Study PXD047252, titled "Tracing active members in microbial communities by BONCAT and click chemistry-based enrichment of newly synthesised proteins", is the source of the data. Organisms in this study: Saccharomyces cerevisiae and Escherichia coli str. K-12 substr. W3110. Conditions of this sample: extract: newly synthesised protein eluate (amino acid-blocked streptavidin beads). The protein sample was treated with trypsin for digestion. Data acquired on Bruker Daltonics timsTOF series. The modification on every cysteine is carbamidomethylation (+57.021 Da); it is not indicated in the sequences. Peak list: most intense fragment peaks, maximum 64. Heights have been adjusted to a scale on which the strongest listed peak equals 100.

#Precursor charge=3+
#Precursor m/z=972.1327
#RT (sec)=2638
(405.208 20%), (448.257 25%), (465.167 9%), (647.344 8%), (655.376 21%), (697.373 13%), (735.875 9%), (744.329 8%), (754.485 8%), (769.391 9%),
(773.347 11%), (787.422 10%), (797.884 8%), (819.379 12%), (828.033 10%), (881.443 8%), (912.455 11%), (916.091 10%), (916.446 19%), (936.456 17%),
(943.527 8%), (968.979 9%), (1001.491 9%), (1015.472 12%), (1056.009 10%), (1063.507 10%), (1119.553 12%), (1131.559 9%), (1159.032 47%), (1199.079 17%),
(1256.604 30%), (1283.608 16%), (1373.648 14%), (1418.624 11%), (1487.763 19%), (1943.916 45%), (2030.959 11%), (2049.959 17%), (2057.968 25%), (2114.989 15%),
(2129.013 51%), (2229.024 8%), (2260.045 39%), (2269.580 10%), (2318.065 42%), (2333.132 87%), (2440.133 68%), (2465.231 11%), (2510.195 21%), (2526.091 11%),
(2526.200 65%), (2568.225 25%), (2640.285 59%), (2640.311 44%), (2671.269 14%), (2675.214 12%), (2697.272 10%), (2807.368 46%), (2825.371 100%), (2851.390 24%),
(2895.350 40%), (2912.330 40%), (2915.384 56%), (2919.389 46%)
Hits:
- LGEAM[Oxidation]QAVQFGNPAERNDIAMGPLINAA [about even]
Precursor neutral mass: 2913.376 Da
Explained peaks: y7+ 655.376, y8-NH3+ 769.391, y18++ 912.455, b20-H2O++ 1056.009, b22++ 1159.032, b19+ 2057.968, b20+ 2129.013, b21+ 2260.045, b24-NH3+ 2510.195, y24-H2O+ 2526.200, b25+ 2640.285, b27-H2O+ 2807.368, b27+ 2825.371